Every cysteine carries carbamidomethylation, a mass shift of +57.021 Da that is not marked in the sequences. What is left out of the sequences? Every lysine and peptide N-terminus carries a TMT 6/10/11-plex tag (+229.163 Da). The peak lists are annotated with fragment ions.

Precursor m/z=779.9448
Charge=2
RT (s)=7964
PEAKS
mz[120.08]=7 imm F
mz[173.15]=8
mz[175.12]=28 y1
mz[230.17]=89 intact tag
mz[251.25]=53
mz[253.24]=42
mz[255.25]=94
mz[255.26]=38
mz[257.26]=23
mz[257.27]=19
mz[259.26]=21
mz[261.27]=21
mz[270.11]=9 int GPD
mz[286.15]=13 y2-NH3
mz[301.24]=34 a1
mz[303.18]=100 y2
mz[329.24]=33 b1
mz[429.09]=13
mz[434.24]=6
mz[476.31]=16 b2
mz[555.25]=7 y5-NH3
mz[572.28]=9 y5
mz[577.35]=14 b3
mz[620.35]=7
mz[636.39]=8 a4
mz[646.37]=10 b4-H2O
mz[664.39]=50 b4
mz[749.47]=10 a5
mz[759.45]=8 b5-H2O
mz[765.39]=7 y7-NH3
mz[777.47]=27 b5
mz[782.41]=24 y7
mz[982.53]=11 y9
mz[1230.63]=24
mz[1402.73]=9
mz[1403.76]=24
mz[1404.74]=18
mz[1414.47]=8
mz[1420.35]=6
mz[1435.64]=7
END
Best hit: VFTSLPIGPDQR - confident, 99%
Molecular formula: C68[13C]4H116N17[15N]O20
Intensity explained: 54%
Bonds covered: 8 of 11
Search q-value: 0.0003
From protein: Syntaxin-7 (A0A3Q2EGS2)
Organism: Cyprinodon variegatus
Observed mass: 1557.875 Da
Order not fixed by the main ion series: P6-I7, G8-D10

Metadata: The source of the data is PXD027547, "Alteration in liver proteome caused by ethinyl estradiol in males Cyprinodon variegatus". The sample was obtained from Cyprinodon variegatus. Sample conditions: run type: fraction series; material: liver; sex: male; TMT mix: 5 ethinyl estradiol 100 ng/L pools and 5 solvent control (DMSO) pools; time: 7 days exposure. The protease here was trypsin. Instrument | LTQ Orbitrap Elite.